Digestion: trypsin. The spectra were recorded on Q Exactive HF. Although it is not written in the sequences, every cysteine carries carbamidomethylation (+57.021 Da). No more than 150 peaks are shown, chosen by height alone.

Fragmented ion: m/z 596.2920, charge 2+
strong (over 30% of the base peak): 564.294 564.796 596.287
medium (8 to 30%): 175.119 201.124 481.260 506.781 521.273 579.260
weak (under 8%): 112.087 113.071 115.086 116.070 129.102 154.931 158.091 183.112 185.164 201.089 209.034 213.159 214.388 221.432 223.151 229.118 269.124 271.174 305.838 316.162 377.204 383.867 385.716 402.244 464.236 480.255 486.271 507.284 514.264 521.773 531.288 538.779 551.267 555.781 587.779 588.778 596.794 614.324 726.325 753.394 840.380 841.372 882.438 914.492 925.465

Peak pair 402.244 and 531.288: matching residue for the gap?
For a gap of 129.044, the match is glutamate (E), with residue mass 129.043.

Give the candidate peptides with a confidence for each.
1) DLERM[Oxidation]ENIR 0.99

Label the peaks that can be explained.
564.294 (precursor-CH4SO 2+); 564.796 (precursor-CH4SO 2+ isotope); 506.781 (y8-CH4SO 2+); 175.119 (y1); 201.124 (a2); 507.284 (y8-CH4SO 2+ isotope); 614.324 (y5-CH4SO); 840.380 (b7-CH4SO); 158.091 (y1-NH3); 229.118 (b2); 538.779 (y8 2+); 402.244 (y3); 531.288 (y4); 514.264 (b4); 486.271 (a4); 112.087 (Imm-R-NH3); 587.779 (precursor-NH3 2+); 271.174 (y2-NH3)

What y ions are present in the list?
y1, y3, y4 and y8.

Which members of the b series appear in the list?
b2 and b4.